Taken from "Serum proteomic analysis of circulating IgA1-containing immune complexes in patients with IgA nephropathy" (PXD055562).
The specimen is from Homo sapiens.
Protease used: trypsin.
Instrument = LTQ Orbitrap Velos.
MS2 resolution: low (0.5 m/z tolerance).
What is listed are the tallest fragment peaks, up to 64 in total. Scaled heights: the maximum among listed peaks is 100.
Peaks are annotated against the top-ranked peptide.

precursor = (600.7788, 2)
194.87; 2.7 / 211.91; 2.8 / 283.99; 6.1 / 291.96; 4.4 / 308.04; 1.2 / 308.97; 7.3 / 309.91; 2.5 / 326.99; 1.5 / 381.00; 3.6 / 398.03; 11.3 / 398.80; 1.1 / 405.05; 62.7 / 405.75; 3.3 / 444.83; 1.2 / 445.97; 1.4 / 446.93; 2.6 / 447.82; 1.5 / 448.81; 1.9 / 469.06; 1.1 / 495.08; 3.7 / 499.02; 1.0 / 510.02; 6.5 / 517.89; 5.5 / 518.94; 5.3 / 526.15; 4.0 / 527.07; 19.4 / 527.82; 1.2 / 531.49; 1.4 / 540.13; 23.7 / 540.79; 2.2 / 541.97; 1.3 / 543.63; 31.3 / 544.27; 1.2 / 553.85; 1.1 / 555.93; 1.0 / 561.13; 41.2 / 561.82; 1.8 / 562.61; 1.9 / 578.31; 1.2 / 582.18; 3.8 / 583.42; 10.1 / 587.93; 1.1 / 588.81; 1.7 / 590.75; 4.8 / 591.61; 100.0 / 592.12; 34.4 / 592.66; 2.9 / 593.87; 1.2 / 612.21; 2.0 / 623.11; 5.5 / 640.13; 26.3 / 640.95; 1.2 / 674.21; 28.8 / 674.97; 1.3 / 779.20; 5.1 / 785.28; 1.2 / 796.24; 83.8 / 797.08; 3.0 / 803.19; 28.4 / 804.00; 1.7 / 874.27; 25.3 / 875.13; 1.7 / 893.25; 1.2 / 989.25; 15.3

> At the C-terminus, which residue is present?
Residue: cysteine (C).

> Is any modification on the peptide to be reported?
Modifications to report: none.

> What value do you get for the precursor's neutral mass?
From (m/z − 1.00728) × 2 we get 1199.543 Da.

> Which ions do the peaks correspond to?
405.05 = y3 | 561.13 = y4 | 674.21 = y5 | 803.19 = y6 | 874.27 = y7 | 989.25 = y8 | 495.08 = y8(2+) | 543.63 = y9(2+) | 211.91 = b2 | 398.03 = b4 | 527.07 = b5 | 640.13 = b6 | 796.24 = b7 | 540.13 = b9(2+) | 194.87 = b2-17 | 308.97 = b3-18 | 381.00 = b4-17 | 510.02 = b5-17 | 623.11 = b6-17 | 779.20 = b7-17 | 612.21 = a6 | 591.61 = prec-18(2+) | 640.95 = b6 iso1 | 797.08 = b7 iso1 | 804.00 = y6 iso1 | 875.13 = y7 iso1

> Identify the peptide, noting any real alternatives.
NPDAEIRPWC
Est. probability: 0.99

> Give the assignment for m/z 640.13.
m/z 640.13, ion b6, the first 6 residues (NPDAEI), charge 1+.

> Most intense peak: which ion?
The peak at m/z 591.61 belongs to prec-18(2+), i.e. the whole peptide after loss of water.

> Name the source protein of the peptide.
Apolipoprotein(a) (LPA, P08519), residues 1105 to 1114.